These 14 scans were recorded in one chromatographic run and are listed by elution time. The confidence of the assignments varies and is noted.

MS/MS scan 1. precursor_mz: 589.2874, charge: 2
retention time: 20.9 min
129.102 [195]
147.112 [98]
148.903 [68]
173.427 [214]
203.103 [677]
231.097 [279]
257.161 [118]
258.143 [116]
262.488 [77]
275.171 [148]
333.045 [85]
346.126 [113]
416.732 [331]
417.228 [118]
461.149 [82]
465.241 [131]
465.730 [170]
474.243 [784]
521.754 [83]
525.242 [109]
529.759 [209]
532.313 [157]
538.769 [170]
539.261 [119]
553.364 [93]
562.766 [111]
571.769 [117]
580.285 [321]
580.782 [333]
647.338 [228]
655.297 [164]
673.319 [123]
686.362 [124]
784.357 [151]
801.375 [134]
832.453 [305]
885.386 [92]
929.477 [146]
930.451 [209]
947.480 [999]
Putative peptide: TEN[+0.9840]GKDKEQK [firm, 99%]
Theoretical neutral mass: 1176.5622 Da
Protein: Thyroid hormone receptor-associated protein 3 (THRAP3, Q9Y2W1)
Protein positions: 354-363
Organism: Homo sapiens
Neutral mass: 1176.560 Da
Peaks accounted for:
129.102 [195] = y1-H2O
147.112 [98] = y1
148.903 [68] = unassigned
173.427 [214] = unassigned
203.103 [677] = a2
231.097 [279] = b2
257.161 [118] = y2-H2O
258.143 [116] = y2-NH3
262.488 [77] = unassigned
275.171 [148] = y2
333.045 [85] = unassigned
346.126 [113] = b3
416.732 [331] = y7++
417.228 [118] = unassigned
461.149 [82] = unassigned
465.241 [131] = y8-H2O++
465.730 [170] = y8-NH3++
474.243 [784] = y8++
521.754 [83] = unassigned
525.242 [109] = unassigned
529.759 [209] = y9-H2O++
532.313 [157] = y4
538.769 [170] = y9++
539.261 [119] = unassigned
553.364 [93] = unassigned
562.766 [111] = unassigned
571.769 [117] = unassigned
580.285 [321] = prec-H2O++
580.782 [333] = prec-NH3++
647.338 [228] = y5
655.297 [164] = unassigned
673.319 [123] = unassigned
686.362 [124] = unassigned
784.357 [151] = unassigned
801.375 [134] = unassigned
832.453 [305] = y7
885.386 [92] = b8-H2O
929.477 [146] = y8-H2O
930.451 [209] = y8-NH3
947.480 [999] = y8

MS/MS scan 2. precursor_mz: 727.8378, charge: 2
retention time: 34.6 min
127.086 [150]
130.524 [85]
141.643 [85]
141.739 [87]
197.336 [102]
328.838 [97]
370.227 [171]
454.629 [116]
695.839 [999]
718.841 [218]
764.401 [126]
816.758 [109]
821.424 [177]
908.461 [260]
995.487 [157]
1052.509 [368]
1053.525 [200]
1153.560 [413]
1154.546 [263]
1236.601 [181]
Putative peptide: GPM[+15.9949]TGSSGGDR[+28.0313]GGFK [speculative, 35%]
Neutral mass: 1453.661 Da
Peaks accounted for:
127.086 [150] = a2
130.524 [85] = unassigned
141.643 [85] = unassigned
141.739 [87] = unassigned
197.336 [102] = unassigned
328.838 [97] = unassigned
370.227 [171] = unassigned
454.629 [116] = unassigned
695.839 [999] = prec-CH4SO++
718.841 [218] = unassigned
764.401 [126] = y7
816.758 [109] = unassigned
821.424 [177] = y8
908.461 [260] = y9
995.487 [157] = y10
1052.509 [368] = y11
1053.525 [200] = unassigned
1153.560 [413] = y12
1154.546 [263] = unassigned
1236.601 [181] = y13-CH4SO

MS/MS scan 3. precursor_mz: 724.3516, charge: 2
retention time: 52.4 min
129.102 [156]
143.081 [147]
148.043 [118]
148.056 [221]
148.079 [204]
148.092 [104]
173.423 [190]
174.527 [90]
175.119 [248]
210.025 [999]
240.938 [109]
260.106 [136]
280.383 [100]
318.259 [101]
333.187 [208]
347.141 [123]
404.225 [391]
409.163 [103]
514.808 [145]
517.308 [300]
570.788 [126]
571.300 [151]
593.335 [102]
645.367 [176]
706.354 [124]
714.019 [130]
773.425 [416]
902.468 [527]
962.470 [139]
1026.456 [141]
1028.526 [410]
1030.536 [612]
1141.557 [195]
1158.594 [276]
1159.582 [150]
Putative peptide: ASMQQQ[+0.9840]QQLASAR [firm, 98%]
Theoretical neutral mass: 1446.6885 Da
Protein: Chromatin target of PRMT1 protein (CHTOP, Q9Y3Y2)
Protein positions: 39-51
Organism: Homo sapiens
Neutral mass: 1446.689 Da
Peaks accounted for:
129.102 [156] = unassigned
143.081 [147] = unassigned
148.043 [118] = unassigned
148.056 [221] = unassigned
148.079 [204] = unassigned
148.092 [104] = unassigned
173.423 [190] = unassigned
174.527 [90] = unassigned
175.119 [248] = y1
210.025 [999] = unassigned
240.938 [109] = unassigned
260.106 [136] = internal MQ
280.383 [100] = unassigned
318.259 [101] = unassigned
333.187 [208] = y3
347.141 [123] = unassigned
404.225 [391] = y4
409.163 [103] = unassigned
514.808 [145] = unassigned
517.308 [300] = y5
570.788 [126] = y10-H2O++
571.300 [151] = unassigned
593.335 [102] = unassigned
645.367 [176] = y6
706.354 [124] = unassigned
714.019 [130] = unassigned
773.425 [416] = y7
902.468 [527] = y8
962.470 [139] = unassigned
1026.456 [141] = unassigned
1028.526 [410] = unassigned
1030.536 [612] = y9
1141.557 [195] = y10-NH3
1158.594 [276] = y10
1159.582 [150] = unassigned

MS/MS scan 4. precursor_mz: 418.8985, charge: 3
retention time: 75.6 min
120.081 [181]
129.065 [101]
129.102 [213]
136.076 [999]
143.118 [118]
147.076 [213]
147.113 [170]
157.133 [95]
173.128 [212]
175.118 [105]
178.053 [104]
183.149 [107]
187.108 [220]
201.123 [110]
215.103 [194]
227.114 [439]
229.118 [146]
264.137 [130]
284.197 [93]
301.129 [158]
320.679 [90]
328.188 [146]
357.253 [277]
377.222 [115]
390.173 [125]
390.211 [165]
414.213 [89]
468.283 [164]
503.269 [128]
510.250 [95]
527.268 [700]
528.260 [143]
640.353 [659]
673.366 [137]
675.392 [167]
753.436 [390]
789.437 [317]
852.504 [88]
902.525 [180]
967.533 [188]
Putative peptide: SSIDVLLHQSR [firm, 99%]
Theoretical neutral mass: 1253.6728 Da
Protein: DNA-dependent protein kinase catalytic subunit (PRKDC, P78527)
Protein positions: 3115-3125
Organism: Homo sapiens
Neutral mass: 1253.674 Da
Peaks accounted for:
120.081 [181] = unassigned
129.065 [101] = unassigned
129.102 [213] = unassigned
136.076 [999] = unassigned
143.118 [118] = unassigned
147.076 [213] = a2
147.113 [170] = unassigned
157.133 [95] = unassigned
173.128 [212] = unassigned
175.118 [105] = y1
178.053 [104] = unassigned
183.149 [107] = unassigned
187.108 [220] = unassigned
201.123 [110] = unassigned
215.103 [194] = unassigned
227.114 [439] = unassigned
229.118 [146] = unassigned
264.137 [130] = y4++
284.197 [93] = unassigned
301.129 [158] = unassigned
320.679 [90] = y5++
328.188 [146] = internal IDV
357.253 [277] = unassigned
377.222 [115] = y6++
390.173 [125] = unassigned
390.211 [165] = y3
414.213 [89] = unassigned
468.283 [164] = unassigned
503.269 [128] = unassigned
510.250 [95] = unassigned
527.268 [700] = y4
528.260 [143] = unassigned
640.353 [659] = y5
673.366 [137] = unassigned
675.392 [167] = unassigned
753.436 [390] = y6
789.437 [317] = unassigned
852.504 [88] = y7
902.525 [180] = unassigned
967.533 [188] = y8

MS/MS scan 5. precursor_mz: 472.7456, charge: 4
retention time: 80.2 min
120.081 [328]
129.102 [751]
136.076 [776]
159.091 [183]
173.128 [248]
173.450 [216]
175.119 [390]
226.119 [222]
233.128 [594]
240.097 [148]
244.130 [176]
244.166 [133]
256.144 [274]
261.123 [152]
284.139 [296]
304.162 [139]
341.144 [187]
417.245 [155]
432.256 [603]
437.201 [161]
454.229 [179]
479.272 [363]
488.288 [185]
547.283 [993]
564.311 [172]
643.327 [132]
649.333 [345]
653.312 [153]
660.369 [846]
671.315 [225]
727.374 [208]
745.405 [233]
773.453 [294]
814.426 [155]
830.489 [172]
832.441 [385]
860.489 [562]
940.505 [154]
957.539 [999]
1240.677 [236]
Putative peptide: PYGSDKPWPSLLDKER [firm, 99%]
Theoretical neutral mass: 1886.9527 Da
Protein: NF-kappa-B-activating protein (NKAP, Q8N5F7)
Protein positions: 107-122
Organism: Homo sapiens
Neutral mass: 1886.953 Da
Peaks accounted for:
120.081 [328] = unassigned
129.102 [751] = unassigned
136.076 [776] = Imm-Y
159.091 [183] = Imm-W
173.128 [248] = unassigned
173.450 [216] = unassigned
175.119 [390] = y1
226.119 [222] = unassigned
233.128 [594] = a2
240.097 [148] = unassigned
244.130 [176] = internal DK
244.166 [133] = unassigned
256.144 [274] = internal PW-CO
261.123 [152] = b2
284.139 [296] = internal PW
304.162 [139] = y2
341.144 [187] = unassigned
417.245 [155] = unassigned
432.256 [603] = y3
437.201 [161] = unassigned
454.229 [179] = unassigned
479.272 [363] = y8++
488.288 [185] = unassigned
547.283 [993] = y4
564.311 [172] = unassigned
643.327 [132] = unassigned
649.333 [345] = unassigned
653.312 [153] = unassigned
660.369 [846] = y5
671.315 [225] = unassigned
727.374 [208] = unassigned
745.405 [233] = unassigned
773.453 [294] = y6
814.426 [155] = y14++
830.489 [172] = unassigned
832.441 [385] = unassigned
860.489 [562] = y7
940.505 [154] = y8-NH3
957.539 [999] = y8
1240.677 [236] = y10

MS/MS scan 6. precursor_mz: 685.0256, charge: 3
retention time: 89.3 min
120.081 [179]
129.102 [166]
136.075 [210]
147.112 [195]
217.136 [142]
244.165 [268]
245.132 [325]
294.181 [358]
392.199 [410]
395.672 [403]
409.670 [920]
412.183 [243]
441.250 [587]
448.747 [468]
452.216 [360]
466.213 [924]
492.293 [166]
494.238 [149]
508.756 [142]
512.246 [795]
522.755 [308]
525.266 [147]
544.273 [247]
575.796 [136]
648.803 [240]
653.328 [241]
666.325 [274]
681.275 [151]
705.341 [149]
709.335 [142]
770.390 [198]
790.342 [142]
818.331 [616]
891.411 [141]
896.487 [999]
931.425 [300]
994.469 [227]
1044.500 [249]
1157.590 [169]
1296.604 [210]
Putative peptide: GN[-17.0265]GHFQGHLLLPGEQIQPK [speculative, 25%]; or GNGHFQ[-17.0265]GHLLLPGEQIQPK [speculative, 10%]
Neutral mass: 2052.055 Da
Peaks accounted for, assuming the first:
120.081 [179] = Imm-F
129.102 [166] = y1-H2O
136.075 [210] = unassigned
147.112 [195] = y1
217.136 [142] = unassigned
244.165 [268] = y2
245.132 [325] = unassigned
294.181 [358] = unassigned
392.199 [410] = unassigned
395.672 [403] = unassigned
409.670 [920] = b8++
412.183 [243] = internal PGEQ
441.250 [587] = unassigned
448.747 [468] = y8++
452.216 [360] = unassigned
466.213 [924] = b9++
492.293 [166] = unassigned
494.238 [149] = unassigned
508.756 [142] = unassigned
512.246 [795] = unassigned
522.755 [308] = b10++
525.266 [147] = internal PGEQI
544.273 [247] = unassigned
575.796 [136] = unassigned
648.803 [240] = unassigned
653.328 [241] = internal PGEQIQ
666.325 [274] = unassigned
681.275 [151] = b7
705.341 [149] = unassigned
709.335 [142] = unassigned
770.390 [198] = unassigned
790.342 [142] = a8
818.331 [616] = b8
891.411 [141] = unassigned
896.487 [999] = y8
931.425 [300] = b9
994.469 [227] = unassigned
1044.500 [249] = b10
1157.590 [169] = b11
1296.604 [210] = unassigned

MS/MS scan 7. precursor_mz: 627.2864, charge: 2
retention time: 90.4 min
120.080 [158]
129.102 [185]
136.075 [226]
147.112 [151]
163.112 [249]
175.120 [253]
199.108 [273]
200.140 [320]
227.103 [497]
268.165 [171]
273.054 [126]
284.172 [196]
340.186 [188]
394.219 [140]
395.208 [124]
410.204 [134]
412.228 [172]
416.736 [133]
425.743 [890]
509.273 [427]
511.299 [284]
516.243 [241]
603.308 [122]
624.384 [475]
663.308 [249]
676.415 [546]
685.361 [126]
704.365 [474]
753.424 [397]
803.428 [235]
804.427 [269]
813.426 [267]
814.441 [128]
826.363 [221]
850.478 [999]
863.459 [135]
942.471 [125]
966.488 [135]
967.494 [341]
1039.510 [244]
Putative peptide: C[+39.9949]EMPELVQHK [fair, 75%]
Neutral mass: 1252.558 Da
Peaks accounted for:
120.080 [158] = unassigned
129.102 [185] = y1-H2O
136.075 [226] = unassigned
147.112 [151] = y1
163.112 [249] = unassigned
175.120 [253] = unassigned
199.108 [273] = unassigned
200.140 [320] = unassigned
227.103 [497] = unassigned
268.165 [171] = unassigned
273.054 [126] = b2
284.172 [196] = y2
340.186 [188] = internal PEL
394.219 [140] = y3-H2O
395.208 [124] = unassigned
410.204 [134] = unassigned
412.228 [172] = y3
416.736 [133] = y7-H2O++
425.743 [890] = y7++
509.273 [427] = unassigned
511.299 [284] = y4
516.243 [241] = unassigned
603.308 [122] = unassigned
624.384 [475] = y5
663.308 [249] = unassigned
676.415 [546] = unassigned
685.361 [126] = unassigned
704.365 [474] = unassigned
753.424 [397] = y6
803.428 [235] = unassigned
804.427 [269] = unassigned
813.426 [267] = unassigned
814.441 [128] = unassigned
826.363 [221] = unassigned
850.478 [999] = y7
863.459 [135] = unassigned
942.471 [125] = unassigned
966.488 [135] = unassigned
967.494 [341] = unassigned
1039.510 [244] = unassigned

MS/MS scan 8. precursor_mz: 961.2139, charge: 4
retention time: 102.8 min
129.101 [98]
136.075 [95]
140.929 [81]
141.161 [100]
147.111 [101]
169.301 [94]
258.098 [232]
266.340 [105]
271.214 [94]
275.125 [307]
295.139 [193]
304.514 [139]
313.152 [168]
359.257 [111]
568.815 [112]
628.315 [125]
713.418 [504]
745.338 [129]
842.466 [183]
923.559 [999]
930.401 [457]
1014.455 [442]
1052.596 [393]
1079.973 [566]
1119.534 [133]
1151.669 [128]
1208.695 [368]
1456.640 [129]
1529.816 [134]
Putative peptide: HHPSNKEEEGLAN[+0.9840]GSAAEPAMPNTYGVEPLPQEVLK [fair, 75%]; or HHPSN[+0.9840]KEEEGLANGSAAEPAMPNTYGVEPLPQEVLK [speculative, 10%]
Protein: DNA replication licensing factor MCM2 (MCM2, P49736)
Protein positions: 686-721
Organism: Homo sapiens
Neutral mass: 3840.826 Da
Peaks accounted for, assuming the first:
129.101 [98] = y1-H2O
136.075 [95] = Imm-Y
140.929 [81] = unassigned
141.161 [100] = unassigned
147.111 [101] = y1
169.301 [94] = unassigned
258.098 [232] = unassigned
266.340 [105] = unassigned
271.214 [94] = unassigned
275.125 [307] = b2
295.139 [193] = internal PNT-H2O
304.514 [139] = unassigned
313.152 [168] = internal PNT
359.257 [111] = unassigned
568.815 [112] = unassigned
628.315 [125] = unassigned
713.418 [504] = y6
745.338 [129] = unassigned
842.466 [183] = y15++
923.559 [999] = y8
930.401 [457] = b18++
1014.455 [442] = b20++
1052.596 [393] = y9
1079.973 [566] = b21++
1119.534 [133] = unassigned
1151.669 [128] = y10
1208.695 [368] = y11
1456.640 [129] = unassigned
1529.816 [134] = unassigned

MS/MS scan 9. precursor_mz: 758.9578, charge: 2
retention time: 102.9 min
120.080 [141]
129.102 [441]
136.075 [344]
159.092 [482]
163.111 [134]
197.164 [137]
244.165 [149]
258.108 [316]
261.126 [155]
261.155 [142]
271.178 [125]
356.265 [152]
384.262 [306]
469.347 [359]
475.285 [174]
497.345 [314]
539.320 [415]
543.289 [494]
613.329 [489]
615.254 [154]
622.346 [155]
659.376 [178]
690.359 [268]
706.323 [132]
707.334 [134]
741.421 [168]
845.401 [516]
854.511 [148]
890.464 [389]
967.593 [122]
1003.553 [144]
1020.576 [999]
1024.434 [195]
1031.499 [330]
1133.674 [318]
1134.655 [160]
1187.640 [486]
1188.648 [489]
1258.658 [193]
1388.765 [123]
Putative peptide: KAAILPTSIFLTNK [good, 90%]
Theoretical neutral mass: 1515.9025 Da
Protein: Protein arginine N-methyltransferase 5 (PRMT5, O14744)
Protein positions: 227-240
Organism: Homo sapiens
Neutral mass: 1515.901 Da
Peaks accounted for:
120.080 [141] = Imm-F
129.102 [441] = y1-H2O
136.075 [344] = unassigned
159.092 [482] = unassigned
163.111 [134] = unassigned
197.164 [137] = unassigned
244.165 [149] = unassigned
258.108 [316] = unassigned
261.126 [155] = unassigned
261.155 [142] = y2
271.178 [125] = b3
356.265 [152] = a4
384.262 [306] = b4
469.347 [359] = unassigned
475.285 [174] = y4
497.345 [314] = b5
539.320 [415] = unassigned
543.289 [494] = unassigned
613.329 [489] = unassigned
615.254 [154] = unassigned
622.346 [155] = y5
659.376 [178] = internal PTSIFL
690.359 [268] = unassigned
706.323 [132] = unassigned
707.334 [134] = unassigned
741.421 [168] = unassigned
845.401 [516] = unassigned
854.511 [148] = unassigned
890.464 [389] = unassigned
967.593 [122] = unassigned
1003.553 [144] = y9-NH3
1020.576 [999] = y9
1024.434 [195] = unassigned
1031.499 [330] = unassigned
1133.674 [318] = y10
1134.655 [160] = unassigned
1187.640 [486] = unassigned
1188.648 [489] = unassigned
1258.658 [193] = unassigned
1388.765 [123] = unassigned

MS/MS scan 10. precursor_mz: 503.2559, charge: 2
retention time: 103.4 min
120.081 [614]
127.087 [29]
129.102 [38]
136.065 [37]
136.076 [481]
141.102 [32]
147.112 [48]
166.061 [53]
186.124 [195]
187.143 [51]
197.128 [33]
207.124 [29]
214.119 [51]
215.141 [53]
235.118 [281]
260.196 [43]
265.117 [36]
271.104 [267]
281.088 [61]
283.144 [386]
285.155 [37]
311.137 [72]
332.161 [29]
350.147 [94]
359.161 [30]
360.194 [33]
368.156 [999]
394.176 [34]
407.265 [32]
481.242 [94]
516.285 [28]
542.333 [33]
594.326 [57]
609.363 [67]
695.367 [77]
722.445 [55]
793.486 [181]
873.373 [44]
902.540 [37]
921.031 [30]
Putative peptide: FYTLIPHD [firm, 99%]
Theoretical neutral mass: 1004.4967 Da
Protein: Poly [ADP-ribose] polymerase 1 (PARP1, P09874)
Protein positions: 736-743
Organism: Homo sapiens
Neutral mass: 1004.497 Da
Peaks accounted for:
120.081 [614] = Imm-F
127.087 [29] = unassigned
129.102 [38] = unassigned
136.065 [37] = unassigned
136.076 [481] = Imm-Y
141.102 [32] = unassigned
147.112 [48] = unassigned
166.061 [53] = unassigned
186.124 [195] = unassigned
187.143 [51] = internal TL-CO
197.128 [33] = internal TL-H2O
207.124 [29] = internal PH-CO
214.119 [51] = unassigned
215.141 [53] = internal TL
235.118 [281] = internal PH
260.196 [43] = unassigned
265.117 [36] = internal YT
271.104 [267] = y2
281.088 [61] = unassigned
283.144 [386] = a2
285.155 [37] = unassigned
311.137 [72] = b2
332.161 [29] = unassigned
350.147 [94] = y3-H2O
359.161 [30] = unassigned
360.194 [33] = unassigned
368.156 [999] = y3
394.176 [34] = b3-H2O
407.265 [32] = unassigned
481.242 [94] = y4
516.285 [28] = unassigned
542.333 [33] = unassigned
594.326 [57] = y5
609.363 [67] = unassigned
695.367 [77] = y6
722.445 [55] = unassigned
793.486 [181] = unassigned
873.373 [44] = unassigned
902.540 [37] = unassigned
921.031 [30] = unassigned

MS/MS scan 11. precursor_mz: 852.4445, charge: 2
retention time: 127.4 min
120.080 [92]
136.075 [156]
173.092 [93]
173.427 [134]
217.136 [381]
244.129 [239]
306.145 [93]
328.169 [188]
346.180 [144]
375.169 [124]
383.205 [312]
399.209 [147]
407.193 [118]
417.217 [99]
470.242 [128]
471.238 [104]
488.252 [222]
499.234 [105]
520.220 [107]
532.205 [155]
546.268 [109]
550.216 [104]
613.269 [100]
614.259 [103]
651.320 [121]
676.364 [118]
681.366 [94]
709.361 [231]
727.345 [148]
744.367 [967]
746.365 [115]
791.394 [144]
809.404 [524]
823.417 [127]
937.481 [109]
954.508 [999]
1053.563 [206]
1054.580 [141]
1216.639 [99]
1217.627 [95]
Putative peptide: MITAAYVPLPTYHNL [firm, 99%]
Theoretical neutral mass: 1702.8753 Da
Protein: RNA-binding protein 39 (RBM39, Q14498)
Protein positions: 500-514
Organism: Homo sapiens
Neutral mass: 1702.874 Da
Peaks accounted for:
120.080 [92] = unassigned
136.075 [156] = Imm-Y
173.092 [93] = internal TA
173.427 [134] = unassigned
217.136 [381] = a2
244.129 [239] = internal TAA
306.145 [93] = internal AAY
328.169 [188] = b3-H2O
346.180 [144] = b3
375.169 [124] = unassigned
383.205 [312] = y3
399.209 [147] = b4-H2O
407.193 [118] = internal TAAY
417.217 [99] = b4
470.242 [128] = b5-H2O
471.238 [104] = unassigned
488.252 [222] = b5
499.234 [105] = internal PTYH
520.220 [107] = unassigned
532.205 [155] = unassigned
546.268 [109] = y4
550.216 [104] = unassigned
613.269 [100] = internal PTYHN
614.259 [103] = unassigned
651.320 [121] = b6
676.364 [118] = unassigned
681.366 [94] = unassigned
709.361 [231] = unassigned
727.345 [148] = y6-NH3
744.367 [967] = y6
746.365 [115] = unassigned
791.394 [144] = unassigned
809.404 [524] = unassigned
823.417 [127] = unassigned
937.481 [109] = y8-NH3
954.508 [999] = y8
1053.563 [206] = unassigned
1054.580 [141] = unassigned
1216.639 [99] = y10
1217.627 [95] = unassigned

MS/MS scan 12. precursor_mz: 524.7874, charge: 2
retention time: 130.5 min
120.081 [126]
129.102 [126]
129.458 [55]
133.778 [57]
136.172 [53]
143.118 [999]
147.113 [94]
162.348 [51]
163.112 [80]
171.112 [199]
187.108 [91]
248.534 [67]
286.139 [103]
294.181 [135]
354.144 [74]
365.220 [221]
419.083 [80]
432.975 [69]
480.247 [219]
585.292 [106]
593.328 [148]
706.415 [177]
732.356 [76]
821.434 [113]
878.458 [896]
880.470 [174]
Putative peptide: AVGDLLDAFK [firm, 99%]
Theoretical neutral mass: 1047.5601 Da
Protein: Eukaryotic translation initiation factor 4 gamma 1 (EIF4G1, Q04637)
Protein positions: 526-535
Organism: Homo sapiens
Neutral mass: 1047.560 Da
Peaks accounted for:
120.081 [126] = Imm-F
129.102 [126] = y1-H2O
129.458 [55] = unassigned
133.778 [57] = unassigned
136.172 [53] = unassigned
143.118 [999] = a2
147.113 [94] = y1
162.348 [51] = unassigned
163.112 [80] = unassigned
171.112 [199] = b2
187.108 [91] = unassigned
248.534 [67] = unassigned
286.139 [103] = internal GDL
294.181 [135] = y2
354.144 [74] = unassigned
365.220 [221] = y3
419.083 [80] = unassigned
432.975 [69] = unassigned
480.247 [219] = y4
585.292 [106] = unassigned
593.328 [148] = y5
706.415 [177] = y6
732.356 [76] = unassigned
821.434 [113] = y7
878.458 [896] = y8
880.470 [174] = unassigned

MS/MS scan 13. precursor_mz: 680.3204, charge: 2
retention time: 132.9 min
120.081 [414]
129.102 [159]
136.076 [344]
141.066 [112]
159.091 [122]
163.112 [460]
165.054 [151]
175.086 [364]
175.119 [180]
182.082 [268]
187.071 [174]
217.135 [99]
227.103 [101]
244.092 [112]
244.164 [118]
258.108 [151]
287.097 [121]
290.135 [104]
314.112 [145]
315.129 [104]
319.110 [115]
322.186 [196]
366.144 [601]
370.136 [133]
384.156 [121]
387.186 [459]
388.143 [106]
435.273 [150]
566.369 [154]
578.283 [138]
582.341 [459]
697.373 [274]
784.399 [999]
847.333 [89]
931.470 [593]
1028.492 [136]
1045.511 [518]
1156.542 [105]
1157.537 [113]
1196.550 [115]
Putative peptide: ADQNFSDFLFR [firm, 99%]
Theoretical neutral mass: 1358.6255 Da
Protein: Nuclear pore complex protein Nup133 (NUP133, Q8WUM0)
Protein positions: 893-903
Organism: Homo sapiens
Neutral mass: 1358.626 Da
Peaks accounted for:
120.081 [414] = Imm-F
129.102 [159] = unassigned
136.076 [344] = unassigned
141.066 [112] = unassigned
159.091 [122] = unassigned
163.112 [460] = unassigned
165.054 [151] = unassigned
175.086 [364] = unassigned
175.119 [180] = y1
182.082 [268] = unassigned
187.071 [174] = b2
217.135 [99] = unassigned
227.103 [101] = unassigned
244.092 [112] = internal DQ
244.164 [118] = unassigned
258.108 [151] = unassigned
287.097 [121] = unassigned
290.135 [104] = unassigned
314.112 [145] = unassigned
315.129 [104] = b3
319.110 [115] = unassigned
322.186 [196] = y2
366.144 [601] = unassigned
370.136 [133] = unassigned
384.156 [121] = unassigned
387.186 [459] = unassigned
388.143 [106] = unassigned
435.273 [150] = y3
566.369 [154] = unassigned
578.283 [138] = y9-H2O++
582.341 [459] = y4
697.373 [274] = y5
784.399 [999] = y6
847.333 [89] = unassigned
931.470 [593] = y7
1028.492 [136] = y8-NH3
1045.511 [518] = y8
1156.542 [105] = y9-NH3
1157.537 [113] = y9-NH3 isotope
1196.550 [115] = unassigned

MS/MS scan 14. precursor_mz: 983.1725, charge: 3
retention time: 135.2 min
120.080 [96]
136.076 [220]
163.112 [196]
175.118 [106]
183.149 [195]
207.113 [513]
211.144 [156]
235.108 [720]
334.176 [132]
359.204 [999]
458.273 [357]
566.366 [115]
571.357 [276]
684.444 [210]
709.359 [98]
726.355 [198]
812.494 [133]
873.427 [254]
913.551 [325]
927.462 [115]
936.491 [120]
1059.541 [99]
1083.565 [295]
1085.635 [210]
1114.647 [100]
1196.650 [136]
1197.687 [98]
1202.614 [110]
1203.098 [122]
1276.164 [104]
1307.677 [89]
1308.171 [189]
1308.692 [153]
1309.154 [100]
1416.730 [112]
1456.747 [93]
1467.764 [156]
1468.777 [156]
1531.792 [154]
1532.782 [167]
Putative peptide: AYVPLPTYHNLFPDSM[+15.9949]TATQLLVPSR [good, 90%]
Theoretical neutral mass: 2946.4950 Da
Protein: RNA-binding protein 39 (RBM39, Q14498)
Protein positions: 504-529
Organism: Homo sapiens
Neutral mass: 2946.496 Da
Peaks accounted for:
120.080 [96] = Imm-F
136.076 [220] = Imm-Y
163.112 [196] = unassigned
175.118 [106] = y1
183.149 [195] = internal PL-CO
207.113 [513] = a2
211.144 [156] = internal PL
235.108 [720] = b2
334.176 [132] = b3
359.204 [999] = y3
458.273 [357] = y4
566.366 [115] = unassigned
571.357 [276] = y5
684.444 [210] = y6
709.359 [98] = y13-NH3++
726.355 [198] = internal PTYHNL
812.494 [133] = y7
873.427 [254] = unassigned
913.551 [325] = y8
927.462 [115] = unassigned
936.491 [120] = unassigned
1059.541 [99] = unassigned
1083.565 [295] = unassigned
1085.635 [210] = y10
1114.647 [100] = unassigned
1196.650 [136] = unassigned
1197.687 [98] = unassigned
1202.614 [110] = y21++
1203.098 [122] = unassigned
1276.164 [104] = unassigned
1307.677 [89] = y23++
1308.171 [189] = y23++ isotope
1308.692 [153] = unassigned
1309.154 [100] = unassigned
1416.730 [112] = b12
1456.747 [93] = unassigned
1467.764 [156] = unassigned
1468.777 [156] = unassigned
1531.792 [154] = y14
1532.782 [167] = y14 isotope

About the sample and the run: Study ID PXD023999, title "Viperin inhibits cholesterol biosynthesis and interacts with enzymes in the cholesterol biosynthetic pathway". Sampled organism(s): Homo sapiens. Sample details: strain: HEK293T; material: cells; genotype: 3x-FLAG empty vector; treatment: anti-FLAG pull-down; extract: anti-FLAG immunoprecipitation. The protease here was trypsin. Instrument and fragmentation method: Orbitrap Fusion, HCD.